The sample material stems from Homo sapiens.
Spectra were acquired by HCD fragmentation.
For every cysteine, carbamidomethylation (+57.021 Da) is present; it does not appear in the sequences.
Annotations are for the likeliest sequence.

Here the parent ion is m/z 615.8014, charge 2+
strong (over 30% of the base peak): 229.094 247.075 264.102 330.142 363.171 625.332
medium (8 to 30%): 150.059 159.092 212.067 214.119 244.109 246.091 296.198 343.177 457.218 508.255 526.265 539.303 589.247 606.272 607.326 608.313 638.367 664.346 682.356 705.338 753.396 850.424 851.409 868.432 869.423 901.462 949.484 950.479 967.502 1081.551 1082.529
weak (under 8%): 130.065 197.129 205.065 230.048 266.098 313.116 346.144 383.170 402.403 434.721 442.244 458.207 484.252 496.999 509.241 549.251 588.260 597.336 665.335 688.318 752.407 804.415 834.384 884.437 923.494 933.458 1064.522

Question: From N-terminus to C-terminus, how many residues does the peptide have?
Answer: Its length is 11 residues.

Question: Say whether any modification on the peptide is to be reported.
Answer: Modifications to report: none.

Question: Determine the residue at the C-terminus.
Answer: Methionine (M).

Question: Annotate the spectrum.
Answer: y2 (264.102); b2 (229.094); b3 (330.142); y2-NH3 (247.075); y3 (363.171); b6 (625.332); b8 (868.432); y8 (901.462); b6-H2O (607.326); internal-VGW (343.177); y1 (150.059); b9-NH3 (950.479); internal-VN (214.119); y6 (705.338); b9 (967.502); internal-GW (244.109); b5 (526.265); b8-H2O (850.424); b8-NH3 (851.409); y5 (606.272); imm W (159.092); b2-NH3 (212.067); b9-H2O (949.484); internal-PVVGWV (638.367); internal-GWVN (457.218); b7 (682.356); internal-PVVGW (539.303); y2-H2O (246.091); b10 (1081.551); y5-NH3 (589.247); internal-PVV (296.198); b7-H2O (664.346); b5-H2O (508.255); b3-NH3 (313.116); internal-VVGW (442.244); y3-NH3 (346.144); b10-NH3 (1064.522); b5-NH3 (509.241); a6 (597.336); y4 (549.251); y6-NH3 (688.318); internal-PV (197.129); y7 (804.415); y8-NH3 (884.437)

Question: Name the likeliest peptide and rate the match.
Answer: NNTPVVGWVNM
Reliability: 99%
Not ruled out: none

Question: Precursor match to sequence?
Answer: Computed m/z 615.8004, giving +1.6 ppm error.

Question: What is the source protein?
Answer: Sodium- and chloride-dependent glycine transporter 2 (SLC6A5, Q9Y345), residues 144 to 154.

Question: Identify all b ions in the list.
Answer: b2, b3, b5, b6, b7, b8, b9 and b10.